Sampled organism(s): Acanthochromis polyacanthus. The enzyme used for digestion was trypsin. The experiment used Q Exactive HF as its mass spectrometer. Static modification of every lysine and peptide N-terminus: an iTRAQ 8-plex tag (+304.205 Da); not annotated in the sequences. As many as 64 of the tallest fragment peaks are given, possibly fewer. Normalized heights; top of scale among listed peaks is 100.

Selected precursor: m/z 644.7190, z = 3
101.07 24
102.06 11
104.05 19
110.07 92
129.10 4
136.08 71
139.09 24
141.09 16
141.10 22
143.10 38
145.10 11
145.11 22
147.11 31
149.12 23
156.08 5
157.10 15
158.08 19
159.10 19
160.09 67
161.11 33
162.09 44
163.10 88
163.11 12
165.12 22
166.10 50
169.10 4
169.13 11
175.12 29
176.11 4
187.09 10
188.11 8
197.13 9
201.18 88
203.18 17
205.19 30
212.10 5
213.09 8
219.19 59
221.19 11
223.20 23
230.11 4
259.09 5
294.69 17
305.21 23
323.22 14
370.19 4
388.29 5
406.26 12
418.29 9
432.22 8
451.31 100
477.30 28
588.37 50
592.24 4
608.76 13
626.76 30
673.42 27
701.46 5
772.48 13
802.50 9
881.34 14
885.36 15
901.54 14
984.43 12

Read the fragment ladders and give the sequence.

The neutral mass is 1931.135 Da for the 3+ precursor at m/z 644.7190.

Stepping through the y ions from the C-terminus, beginning from water plus a proton (19.018):
y1 451.31: +432.29 = K(+304.21)
y2 588.37: +137.06 = H
y3 701.46: +113.09 = L/I
y4 802.50: +101.04 = T
Subtract the last y ion from the whole peptide (MH+): 1129.64 = a stretch that the mass alone does not identify

With a proton (1.007) as the starting point, the b ladder from the N-terminus reads:
b1 406.26: +405.25 = T with the terminal +304.21
b2 477.30: +71.04 = A
b4 673.42: +196.12 = a gap that may be P + V (this step gives no order)
b5 772.48: +99.06 = V
b6 901.54: +129.06 = E

Across the two ladders, b 901.54 to the complement of y 802.50: 229.11 = a gap that may be Q + T (this step gives no order)

Result: TA<196.12>VE<229.11>TLHK, incomplete where a mass is shown. L is written for L/I.

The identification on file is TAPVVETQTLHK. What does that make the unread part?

Gap 196.12 -> PV (196.121)
Gap 229.11 -> TQ (229.106)
Calculated mass 1931.130 Da; observed 1931.135 Da.

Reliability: 99%
Fragment assignments: 451.31: y1, 110.07: H immonium, 588.37: y2, 477.30: b2, 673.42: b4, 101.07: Q immonium, 305.21: intact tag, 294.69: y2^2, 901.54: b6, 772.48: b5, 406.26: b1, 102.06: E immonium, 802.50: y4, 701.46: y3